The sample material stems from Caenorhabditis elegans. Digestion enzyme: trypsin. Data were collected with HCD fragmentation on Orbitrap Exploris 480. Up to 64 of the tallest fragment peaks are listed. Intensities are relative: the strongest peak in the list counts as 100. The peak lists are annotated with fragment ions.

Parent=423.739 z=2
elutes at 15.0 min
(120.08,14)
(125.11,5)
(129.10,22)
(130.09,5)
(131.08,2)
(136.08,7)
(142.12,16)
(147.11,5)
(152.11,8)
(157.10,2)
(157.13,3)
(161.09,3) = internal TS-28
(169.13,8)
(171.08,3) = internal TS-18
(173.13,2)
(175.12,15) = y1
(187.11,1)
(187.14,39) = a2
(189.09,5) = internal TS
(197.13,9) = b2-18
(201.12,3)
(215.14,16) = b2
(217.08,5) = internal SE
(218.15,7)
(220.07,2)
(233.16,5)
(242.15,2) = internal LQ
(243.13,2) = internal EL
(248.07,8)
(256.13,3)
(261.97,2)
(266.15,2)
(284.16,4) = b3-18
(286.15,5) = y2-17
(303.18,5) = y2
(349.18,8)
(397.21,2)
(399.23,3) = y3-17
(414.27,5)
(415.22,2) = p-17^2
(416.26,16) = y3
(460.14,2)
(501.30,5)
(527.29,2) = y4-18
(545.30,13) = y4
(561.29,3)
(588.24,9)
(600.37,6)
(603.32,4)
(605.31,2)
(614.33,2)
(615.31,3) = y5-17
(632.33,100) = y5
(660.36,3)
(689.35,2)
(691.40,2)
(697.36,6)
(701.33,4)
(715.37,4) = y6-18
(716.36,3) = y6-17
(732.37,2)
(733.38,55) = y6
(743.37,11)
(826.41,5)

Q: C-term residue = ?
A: The residue is arginine (R).

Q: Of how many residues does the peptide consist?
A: 7 residues.

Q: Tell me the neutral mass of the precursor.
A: Subtract 1.00728 from the m/z and multiply the result by 2: 845.463 Da.

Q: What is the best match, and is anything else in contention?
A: LTSELQR
Certainty: almost certain, 99%

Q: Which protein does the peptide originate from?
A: Intermediate filament protein ifa-2 (mua-6, O02365), residues 212 to 218; it is shared, with other genes numbering 1.